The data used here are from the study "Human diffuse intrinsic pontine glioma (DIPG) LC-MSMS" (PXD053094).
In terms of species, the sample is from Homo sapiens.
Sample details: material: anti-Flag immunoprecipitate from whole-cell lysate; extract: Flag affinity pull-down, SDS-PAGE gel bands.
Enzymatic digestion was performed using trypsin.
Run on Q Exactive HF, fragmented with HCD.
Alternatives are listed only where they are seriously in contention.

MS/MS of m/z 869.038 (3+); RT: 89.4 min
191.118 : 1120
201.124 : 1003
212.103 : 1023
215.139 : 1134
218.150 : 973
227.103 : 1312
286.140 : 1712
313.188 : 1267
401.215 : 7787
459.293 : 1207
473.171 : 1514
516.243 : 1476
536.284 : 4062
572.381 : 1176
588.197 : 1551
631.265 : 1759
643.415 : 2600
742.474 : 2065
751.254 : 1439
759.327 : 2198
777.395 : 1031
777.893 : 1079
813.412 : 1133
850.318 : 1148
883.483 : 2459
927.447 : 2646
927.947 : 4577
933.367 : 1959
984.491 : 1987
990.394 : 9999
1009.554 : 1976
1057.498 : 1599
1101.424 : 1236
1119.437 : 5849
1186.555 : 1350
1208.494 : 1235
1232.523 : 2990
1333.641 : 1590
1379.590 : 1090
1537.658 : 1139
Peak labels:
401.215: y3 +PER
516.243: y4 +D
631.265: y5 +D
759.327: y6 +Q
933.367: y7 +C(pam)
990.394: y8 +G
1119.437: y9 +E
1232.523: y10 +L
1379.590: y11 +F
1537.658: y13 +GT
1101.424: y9-H2O
1208.494: b11-H2O
191.118: a2
227.103: internal PE
473.171: internal PEMD
588.197: internal PEMDD
Likeliest peptide: FAPEMDDYVGTFLEGC(pam)QDDPER (prob. 0.90)
Calculated mass: 2604.0785 Da | Intensity explained: 51% | Backbone bonds with an ion: 10 of 21 | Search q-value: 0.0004 | From protein: Myb-binding protein 1A (MYBBP1A, Q9BQG0) | Taxon: Homo sapiens | Precursor neutral mass: 2604.092 Da | Order not fixed by the main ion series: F1-V9, G10-T11, P20-R22